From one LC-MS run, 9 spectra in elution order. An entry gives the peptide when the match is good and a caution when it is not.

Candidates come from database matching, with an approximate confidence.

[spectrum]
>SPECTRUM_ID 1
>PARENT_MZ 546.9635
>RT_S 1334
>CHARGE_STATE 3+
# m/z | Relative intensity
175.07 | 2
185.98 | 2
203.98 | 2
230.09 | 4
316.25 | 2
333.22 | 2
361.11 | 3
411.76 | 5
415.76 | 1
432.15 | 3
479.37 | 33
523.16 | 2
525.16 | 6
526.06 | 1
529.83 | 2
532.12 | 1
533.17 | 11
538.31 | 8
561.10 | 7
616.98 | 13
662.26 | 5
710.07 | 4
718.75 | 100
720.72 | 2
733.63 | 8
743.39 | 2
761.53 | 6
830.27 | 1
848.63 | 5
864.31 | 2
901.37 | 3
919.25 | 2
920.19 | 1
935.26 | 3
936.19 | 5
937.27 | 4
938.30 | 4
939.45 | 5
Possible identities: not identified

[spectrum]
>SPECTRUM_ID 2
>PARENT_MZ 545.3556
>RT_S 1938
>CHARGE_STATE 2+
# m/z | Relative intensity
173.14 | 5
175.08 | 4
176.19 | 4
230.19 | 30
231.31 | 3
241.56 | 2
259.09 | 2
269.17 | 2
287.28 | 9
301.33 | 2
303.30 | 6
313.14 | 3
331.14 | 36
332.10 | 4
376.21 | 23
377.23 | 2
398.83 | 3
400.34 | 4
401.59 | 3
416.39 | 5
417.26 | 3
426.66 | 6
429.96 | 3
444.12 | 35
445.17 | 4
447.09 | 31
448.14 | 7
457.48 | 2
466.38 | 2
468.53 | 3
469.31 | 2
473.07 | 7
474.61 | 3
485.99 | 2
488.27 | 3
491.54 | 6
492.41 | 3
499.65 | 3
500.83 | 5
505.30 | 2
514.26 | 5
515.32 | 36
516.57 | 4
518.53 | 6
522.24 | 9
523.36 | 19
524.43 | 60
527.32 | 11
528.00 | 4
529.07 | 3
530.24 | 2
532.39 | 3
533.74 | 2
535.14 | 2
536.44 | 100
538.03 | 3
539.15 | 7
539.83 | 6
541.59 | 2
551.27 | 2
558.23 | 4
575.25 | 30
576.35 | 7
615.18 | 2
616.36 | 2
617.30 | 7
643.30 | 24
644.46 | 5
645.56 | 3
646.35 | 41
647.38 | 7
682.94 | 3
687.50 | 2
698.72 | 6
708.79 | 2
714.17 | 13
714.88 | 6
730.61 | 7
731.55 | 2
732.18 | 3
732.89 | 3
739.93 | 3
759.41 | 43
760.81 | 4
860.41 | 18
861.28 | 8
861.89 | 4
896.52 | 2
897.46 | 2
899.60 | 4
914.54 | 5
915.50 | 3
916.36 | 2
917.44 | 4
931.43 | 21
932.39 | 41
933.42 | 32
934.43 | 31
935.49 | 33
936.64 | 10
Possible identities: unidentified

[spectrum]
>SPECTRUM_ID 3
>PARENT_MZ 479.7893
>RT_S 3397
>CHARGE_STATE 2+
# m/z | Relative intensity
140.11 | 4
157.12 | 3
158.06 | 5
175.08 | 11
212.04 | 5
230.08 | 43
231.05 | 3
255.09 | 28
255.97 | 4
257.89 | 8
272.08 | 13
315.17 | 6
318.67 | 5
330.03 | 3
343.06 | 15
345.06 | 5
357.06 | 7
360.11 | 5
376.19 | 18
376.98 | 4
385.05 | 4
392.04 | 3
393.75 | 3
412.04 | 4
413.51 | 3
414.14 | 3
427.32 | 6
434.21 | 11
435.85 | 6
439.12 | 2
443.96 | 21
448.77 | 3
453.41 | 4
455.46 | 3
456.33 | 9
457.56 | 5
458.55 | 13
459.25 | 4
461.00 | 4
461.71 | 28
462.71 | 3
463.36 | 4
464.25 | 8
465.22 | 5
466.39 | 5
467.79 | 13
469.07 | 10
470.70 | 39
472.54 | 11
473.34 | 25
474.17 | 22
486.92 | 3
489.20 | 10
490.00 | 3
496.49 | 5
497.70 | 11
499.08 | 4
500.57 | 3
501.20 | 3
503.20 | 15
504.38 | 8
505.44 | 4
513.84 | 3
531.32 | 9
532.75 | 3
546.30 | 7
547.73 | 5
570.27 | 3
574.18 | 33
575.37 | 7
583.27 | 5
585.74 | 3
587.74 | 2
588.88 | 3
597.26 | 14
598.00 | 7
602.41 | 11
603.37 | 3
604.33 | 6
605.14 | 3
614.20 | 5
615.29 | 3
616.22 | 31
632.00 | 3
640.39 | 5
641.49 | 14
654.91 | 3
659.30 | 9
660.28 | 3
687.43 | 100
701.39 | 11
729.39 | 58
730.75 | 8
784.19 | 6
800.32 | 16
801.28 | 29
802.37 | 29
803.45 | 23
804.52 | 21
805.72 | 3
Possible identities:
1. (+229.16)-MAAALPR, probability 0.35
Annotated peaks: y1+ at 175.08 | y2+ at 272.08 | y3+ at 385.05 | y4+ at 456.33 | b3+ at 503.20 | b4+ at 574.18 | b5+ at 687.43 | y2-NH3+ at 255.09 | b2-H2O+ at 414.14 | precursor-H2O++ at 470.70 | b4+ 13C at 575.37

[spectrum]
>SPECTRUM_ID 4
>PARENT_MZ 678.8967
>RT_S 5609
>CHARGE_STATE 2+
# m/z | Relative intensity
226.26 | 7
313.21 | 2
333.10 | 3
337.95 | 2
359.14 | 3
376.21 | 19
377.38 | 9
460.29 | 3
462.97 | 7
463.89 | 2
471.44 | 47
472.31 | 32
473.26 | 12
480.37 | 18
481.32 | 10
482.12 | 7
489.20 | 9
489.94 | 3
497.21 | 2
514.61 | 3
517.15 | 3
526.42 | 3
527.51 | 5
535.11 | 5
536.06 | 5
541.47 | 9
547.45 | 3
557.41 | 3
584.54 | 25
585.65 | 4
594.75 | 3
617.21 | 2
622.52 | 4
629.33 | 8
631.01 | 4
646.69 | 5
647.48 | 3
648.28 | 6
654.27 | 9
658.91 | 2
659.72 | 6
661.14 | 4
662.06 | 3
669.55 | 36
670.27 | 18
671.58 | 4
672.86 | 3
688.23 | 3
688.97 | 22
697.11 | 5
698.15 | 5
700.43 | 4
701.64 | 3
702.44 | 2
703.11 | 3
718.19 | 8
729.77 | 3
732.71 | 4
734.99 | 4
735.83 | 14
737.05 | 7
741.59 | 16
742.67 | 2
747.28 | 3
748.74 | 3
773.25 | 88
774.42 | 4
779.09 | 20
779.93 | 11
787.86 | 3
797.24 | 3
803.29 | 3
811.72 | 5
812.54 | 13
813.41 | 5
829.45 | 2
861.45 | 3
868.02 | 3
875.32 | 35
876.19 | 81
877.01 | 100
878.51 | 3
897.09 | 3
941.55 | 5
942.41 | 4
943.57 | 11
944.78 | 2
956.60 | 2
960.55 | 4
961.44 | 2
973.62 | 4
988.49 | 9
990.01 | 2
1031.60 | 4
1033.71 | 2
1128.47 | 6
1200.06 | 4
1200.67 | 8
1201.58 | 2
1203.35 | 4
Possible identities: none found

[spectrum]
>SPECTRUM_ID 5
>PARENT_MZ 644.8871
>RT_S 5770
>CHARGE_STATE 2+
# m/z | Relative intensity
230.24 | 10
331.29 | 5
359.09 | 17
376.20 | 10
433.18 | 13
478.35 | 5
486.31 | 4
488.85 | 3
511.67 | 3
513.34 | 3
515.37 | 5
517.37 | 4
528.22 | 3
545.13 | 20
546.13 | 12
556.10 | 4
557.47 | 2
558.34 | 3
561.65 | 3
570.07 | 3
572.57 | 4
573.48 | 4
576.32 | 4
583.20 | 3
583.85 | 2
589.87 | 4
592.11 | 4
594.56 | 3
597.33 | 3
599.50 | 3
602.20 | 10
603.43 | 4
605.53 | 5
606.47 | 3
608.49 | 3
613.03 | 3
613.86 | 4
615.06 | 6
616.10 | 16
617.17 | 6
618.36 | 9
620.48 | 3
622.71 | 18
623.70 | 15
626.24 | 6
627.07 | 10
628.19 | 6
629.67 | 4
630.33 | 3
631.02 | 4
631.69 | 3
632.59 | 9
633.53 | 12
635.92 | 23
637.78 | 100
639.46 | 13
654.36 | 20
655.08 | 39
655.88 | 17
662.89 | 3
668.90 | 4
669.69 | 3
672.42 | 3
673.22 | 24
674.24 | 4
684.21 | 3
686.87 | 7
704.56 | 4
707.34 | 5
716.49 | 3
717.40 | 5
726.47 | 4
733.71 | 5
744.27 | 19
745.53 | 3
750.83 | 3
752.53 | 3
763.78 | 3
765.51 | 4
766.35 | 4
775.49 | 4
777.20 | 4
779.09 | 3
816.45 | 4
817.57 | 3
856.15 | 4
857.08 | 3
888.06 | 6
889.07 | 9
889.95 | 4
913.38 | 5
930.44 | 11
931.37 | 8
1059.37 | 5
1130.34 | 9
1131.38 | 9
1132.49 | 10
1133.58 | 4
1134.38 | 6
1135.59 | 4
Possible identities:
1. (+229.16)-EWTPLGK(+229.16), probability 0.40
Annotated peaks: y1+ at 376.20 | y2+ at 433.18 | y5+ at 744.27 | y6+ at 930.44 | b1+ at 359.09 | b2+ at 545.13 | b6+ at 913.38 | a3+ at 618.36 | precursor-H2O++ at 635.92 | y6+ 13C at 931.37

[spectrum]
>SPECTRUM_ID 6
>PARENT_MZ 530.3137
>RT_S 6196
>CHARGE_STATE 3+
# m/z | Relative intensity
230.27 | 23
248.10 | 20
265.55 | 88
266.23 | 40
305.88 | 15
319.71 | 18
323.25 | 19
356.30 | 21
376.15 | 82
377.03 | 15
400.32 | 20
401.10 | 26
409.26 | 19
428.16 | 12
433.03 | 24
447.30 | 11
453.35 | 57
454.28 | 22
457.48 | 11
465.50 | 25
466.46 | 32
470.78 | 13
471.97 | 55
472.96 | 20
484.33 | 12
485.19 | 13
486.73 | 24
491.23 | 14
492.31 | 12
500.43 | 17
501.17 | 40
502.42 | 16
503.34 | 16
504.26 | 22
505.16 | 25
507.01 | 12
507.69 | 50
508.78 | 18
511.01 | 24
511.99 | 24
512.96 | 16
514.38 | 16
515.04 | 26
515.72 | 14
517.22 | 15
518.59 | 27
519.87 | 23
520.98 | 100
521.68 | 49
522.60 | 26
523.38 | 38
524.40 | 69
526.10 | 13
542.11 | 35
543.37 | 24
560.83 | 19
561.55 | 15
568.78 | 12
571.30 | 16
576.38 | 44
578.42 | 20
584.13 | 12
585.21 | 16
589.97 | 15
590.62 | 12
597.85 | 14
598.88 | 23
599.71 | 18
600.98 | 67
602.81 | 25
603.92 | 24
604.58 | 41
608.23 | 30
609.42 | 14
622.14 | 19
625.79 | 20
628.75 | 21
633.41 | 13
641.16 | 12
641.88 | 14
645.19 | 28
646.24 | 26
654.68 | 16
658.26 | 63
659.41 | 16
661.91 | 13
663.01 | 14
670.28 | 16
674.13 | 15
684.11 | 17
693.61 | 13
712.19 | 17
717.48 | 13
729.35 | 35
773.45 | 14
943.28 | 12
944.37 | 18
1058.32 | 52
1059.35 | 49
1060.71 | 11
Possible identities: unidentified

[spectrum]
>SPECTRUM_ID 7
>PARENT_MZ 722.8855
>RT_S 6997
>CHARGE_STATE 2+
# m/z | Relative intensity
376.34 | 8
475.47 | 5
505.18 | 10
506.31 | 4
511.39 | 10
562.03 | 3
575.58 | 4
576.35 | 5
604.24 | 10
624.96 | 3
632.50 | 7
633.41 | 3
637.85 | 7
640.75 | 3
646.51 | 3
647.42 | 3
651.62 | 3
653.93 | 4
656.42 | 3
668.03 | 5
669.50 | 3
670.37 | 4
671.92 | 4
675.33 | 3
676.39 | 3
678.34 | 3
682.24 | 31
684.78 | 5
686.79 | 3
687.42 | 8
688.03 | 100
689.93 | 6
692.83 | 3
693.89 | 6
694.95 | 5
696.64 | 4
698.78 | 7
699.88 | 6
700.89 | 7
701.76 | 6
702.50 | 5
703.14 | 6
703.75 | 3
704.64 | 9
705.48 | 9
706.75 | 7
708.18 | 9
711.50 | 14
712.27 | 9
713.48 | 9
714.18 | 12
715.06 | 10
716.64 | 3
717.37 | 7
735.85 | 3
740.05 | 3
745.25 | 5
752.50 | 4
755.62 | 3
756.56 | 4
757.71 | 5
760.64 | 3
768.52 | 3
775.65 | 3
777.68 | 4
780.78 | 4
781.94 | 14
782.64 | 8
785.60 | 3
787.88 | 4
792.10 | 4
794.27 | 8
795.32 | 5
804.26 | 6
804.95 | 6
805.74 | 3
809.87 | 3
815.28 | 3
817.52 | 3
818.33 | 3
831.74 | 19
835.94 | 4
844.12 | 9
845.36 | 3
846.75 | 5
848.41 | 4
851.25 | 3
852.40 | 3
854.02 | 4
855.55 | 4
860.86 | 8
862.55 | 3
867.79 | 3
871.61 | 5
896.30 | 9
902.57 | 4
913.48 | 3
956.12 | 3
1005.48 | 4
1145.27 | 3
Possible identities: unidentified

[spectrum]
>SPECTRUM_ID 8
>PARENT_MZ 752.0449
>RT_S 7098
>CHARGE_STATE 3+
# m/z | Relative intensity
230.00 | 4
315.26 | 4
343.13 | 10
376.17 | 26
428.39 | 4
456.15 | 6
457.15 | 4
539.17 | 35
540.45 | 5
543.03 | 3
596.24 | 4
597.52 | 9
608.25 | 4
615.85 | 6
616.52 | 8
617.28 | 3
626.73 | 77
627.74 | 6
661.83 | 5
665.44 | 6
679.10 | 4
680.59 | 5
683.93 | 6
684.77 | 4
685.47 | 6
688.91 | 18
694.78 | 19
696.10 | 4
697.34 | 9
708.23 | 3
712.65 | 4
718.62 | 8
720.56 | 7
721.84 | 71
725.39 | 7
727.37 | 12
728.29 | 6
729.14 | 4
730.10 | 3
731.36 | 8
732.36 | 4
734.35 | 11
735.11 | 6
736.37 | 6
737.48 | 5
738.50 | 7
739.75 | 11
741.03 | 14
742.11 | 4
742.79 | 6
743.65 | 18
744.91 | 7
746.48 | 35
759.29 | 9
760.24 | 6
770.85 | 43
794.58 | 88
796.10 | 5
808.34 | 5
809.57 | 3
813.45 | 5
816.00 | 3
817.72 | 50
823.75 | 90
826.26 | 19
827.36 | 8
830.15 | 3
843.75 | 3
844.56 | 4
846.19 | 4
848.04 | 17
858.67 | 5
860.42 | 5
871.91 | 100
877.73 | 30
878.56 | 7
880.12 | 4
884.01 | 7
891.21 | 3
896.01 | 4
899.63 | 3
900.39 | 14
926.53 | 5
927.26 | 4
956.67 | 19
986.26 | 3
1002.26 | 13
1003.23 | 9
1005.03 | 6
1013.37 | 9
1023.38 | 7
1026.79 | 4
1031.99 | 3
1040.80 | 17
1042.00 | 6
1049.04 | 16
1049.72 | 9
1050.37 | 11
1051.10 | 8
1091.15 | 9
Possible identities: no reliable match

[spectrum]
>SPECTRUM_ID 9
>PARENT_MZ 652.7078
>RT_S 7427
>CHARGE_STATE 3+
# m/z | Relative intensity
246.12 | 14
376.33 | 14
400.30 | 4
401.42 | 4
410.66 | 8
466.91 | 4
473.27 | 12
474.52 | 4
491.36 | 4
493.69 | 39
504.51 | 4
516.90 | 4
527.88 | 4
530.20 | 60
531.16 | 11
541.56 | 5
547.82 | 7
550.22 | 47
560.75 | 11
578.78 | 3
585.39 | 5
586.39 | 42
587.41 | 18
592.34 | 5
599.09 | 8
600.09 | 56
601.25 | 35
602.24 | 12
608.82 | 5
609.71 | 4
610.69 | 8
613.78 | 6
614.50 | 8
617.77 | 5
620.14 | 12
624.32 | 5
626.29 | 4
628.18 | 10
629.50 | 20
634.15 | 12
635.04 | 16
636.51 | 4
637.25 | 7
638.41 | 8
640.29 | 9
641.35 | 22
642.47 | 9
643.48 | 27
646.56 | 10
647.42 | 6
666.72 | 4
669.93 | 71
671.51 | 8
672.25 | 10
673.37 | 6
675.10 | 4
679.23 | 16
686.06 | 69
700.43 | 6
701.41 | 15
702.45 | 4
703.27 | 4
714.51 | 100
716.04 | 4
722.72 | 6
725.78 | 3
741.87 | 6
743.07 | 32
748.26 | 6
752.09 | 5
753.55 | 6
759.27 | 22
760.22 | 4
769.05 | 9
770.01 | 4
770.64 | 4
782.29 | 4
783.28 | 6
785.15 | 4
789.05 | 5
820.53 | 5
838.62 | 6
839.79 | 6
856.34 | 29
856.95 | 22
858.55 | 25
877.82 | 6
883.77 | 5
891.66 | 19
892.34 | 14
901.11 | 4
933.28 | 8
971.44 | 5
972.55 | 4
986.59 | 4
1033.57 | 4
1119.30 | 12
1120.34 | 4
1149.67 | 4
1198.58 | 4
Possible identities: unassigned

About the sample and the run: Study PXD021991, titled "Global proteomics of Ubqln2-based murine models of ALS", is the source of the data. The study's record names Homo sapiens and Mus musculus. Urea lysis, reduction/alkylation, methanol-chloroform precipitation, LysC/trypsin digestion, TMT10-plex labelling, basic-pH reversed-phase fractionation (12 fractions), nanoLC C18 with SPS-MS3 on an Orbitrap Fusion. Sample conditions: material: hippocampus; tmt channels: Ubqln2 knockout and wild type littermates mixed; method: TMT10-plex SPS-MS3, Orbitrap Fusion; fraction: 12. The peptides come from proteins digested with trypsin. Precursor fragmentation: CID. Fragments were measured at unit resolution, so match them within 0.5 m/z.